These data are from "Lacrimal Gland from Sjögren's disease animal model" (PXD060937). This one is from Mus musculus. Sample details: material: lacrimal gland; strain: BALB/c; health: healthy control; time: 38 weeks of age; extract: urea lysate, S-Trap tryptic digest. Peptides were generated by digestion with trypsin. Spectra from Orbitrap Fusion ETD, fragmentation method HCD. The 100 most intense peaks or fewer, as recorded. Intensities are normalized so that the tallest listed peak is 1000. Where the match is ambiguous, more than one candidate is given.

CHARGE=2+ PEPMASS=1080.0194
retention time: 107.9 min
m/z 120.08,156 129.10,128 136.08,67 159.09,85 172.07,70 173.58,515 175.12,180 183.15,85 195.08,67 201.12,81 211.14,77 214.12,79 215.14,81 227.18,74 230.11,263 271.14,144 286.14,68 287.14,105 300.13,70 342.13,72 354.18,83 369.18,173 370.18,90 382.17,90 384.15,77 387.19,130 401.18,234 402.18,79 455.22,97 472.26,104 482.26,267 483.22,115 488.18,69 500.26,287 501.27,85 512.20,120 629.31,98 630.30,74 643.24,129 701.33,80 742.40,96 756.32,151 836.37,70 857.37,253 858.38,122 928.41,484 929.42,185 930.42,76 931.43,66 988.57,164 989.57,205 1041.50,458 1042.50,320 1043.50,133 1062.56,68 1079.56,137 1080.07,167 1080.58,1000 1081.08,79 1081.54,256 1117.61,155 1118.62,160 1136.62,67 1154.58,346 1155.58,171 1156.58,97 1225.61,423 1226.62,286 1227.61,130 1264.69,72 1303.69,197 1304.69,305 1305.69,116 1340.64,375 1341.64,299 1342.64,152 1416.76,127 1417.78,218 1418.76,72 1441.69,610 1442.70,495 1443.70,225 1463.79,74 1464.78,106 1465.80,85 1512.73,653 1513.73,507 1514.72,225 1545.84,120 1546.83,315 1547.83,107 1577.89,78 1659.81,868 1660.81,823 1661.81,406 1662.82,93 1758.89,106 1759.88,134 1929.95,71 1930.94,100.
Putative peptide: TQGNVFATDAILATLMSC(+45.99)TR (confident)
Molecular formula: C90H151N25O30S3; Cleavages seen: 16 of 19; Protein match: Eukaryotic translation initiation factor 3 subunit D (Eif3d, O70194); Protein positions: 241-260
Interpreted peaks:
  175.12 y1
  512.20 y4
  643.24 y5
  756.32 y6
  857.37 y7
  928.41 y8
  1041.50 y9
  1154.58 y10
  1225.61 y11
  1340.64 y12
  1441.69 y13
  1512.73 y14
  1659.81 y15
  1758.89 y16
  1929.95 y18
  230.11 b2
  287.14 b3
  401.18 b4
  500.26 b5
  384.15 b4-NH3
  483.22 b5-NH3
  629.31 b6-H2O
  701.33 b7-NH3
  172.07 int(GN)
  215.14 int(TL)
  227.18 int(IL)
  271.14 int(GNV)
  300.13 int(QGN)
  120.08 F immonium
  402.18 b4 isotope
  858.38 y7 isotope
  929.42 y8 isotope
  930.42 y8 2nd isotope
  1042.50 y9 isotope
  1043.50 y9 2nd isotope
  1155.58 y10 isotope
  1156.58 y10 2nd isotope
  1226.62 y11 isotope
  1341.64 y12 isotope
  1342.64 y12 2nd isotope
  1442.70 y13 isotope
  1443.70 y13 2nd isotope
  1513.73 y14 isotope
  1514.72 y14 2nd isotope
  1660.81 y15 isotope
  1661.81 y15 2nd isotope
  1662.82 y15 3rd isotope
  1759.88 y16 isotope
  1930.94 y18 isotope